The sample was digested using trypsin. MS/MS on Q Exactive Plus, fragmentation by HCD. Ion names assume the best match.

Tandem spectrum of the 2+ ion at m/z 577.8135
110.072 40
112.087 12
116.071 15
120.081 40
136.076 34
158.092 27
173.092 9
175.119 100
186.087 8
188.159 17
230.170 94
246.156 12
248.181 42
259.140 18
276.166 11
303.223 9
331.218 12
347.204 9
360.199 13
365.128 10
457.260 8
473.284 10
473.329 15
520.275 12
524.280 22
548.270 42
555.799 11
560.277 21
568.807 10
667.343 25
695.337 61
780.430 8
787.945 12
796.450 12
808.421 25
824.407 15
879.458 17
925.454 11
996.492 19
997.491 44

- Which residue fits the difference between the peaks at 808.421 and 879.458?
  Subtraction gives 71.037, which matches the residue mass of alanine (A) (71.037).

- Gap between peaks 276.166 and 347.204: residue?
  A difference of 71.038 is observed; it matches alanine (A), residue mass 71.037.

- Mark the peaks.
  175.119	y1
276.166	y2
347.204	y3
824.407	y7
331.218	b1
548.270	b3
695.337	b4
808.421	b5
879.458	b6
158.092	y1-17
259.140	y2-17
303.223	a1
520.275	a3
667.343	a4
780.430	a5
568.807	precursor-18(2+)
173.092	internal AT
365.128	internal GC[+57.0215]F
112.087	imm. R-17
120.081	imm. F
230.170	whole tag

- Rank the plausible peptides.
  [+229.1629]-TGC[+57.0215]FIATR
Match probability: 99%

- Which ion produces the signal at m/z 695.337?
  The peak at m/z 695.337 is assigned to b4, which represents the first 4 residues (TGCF), charge 1+.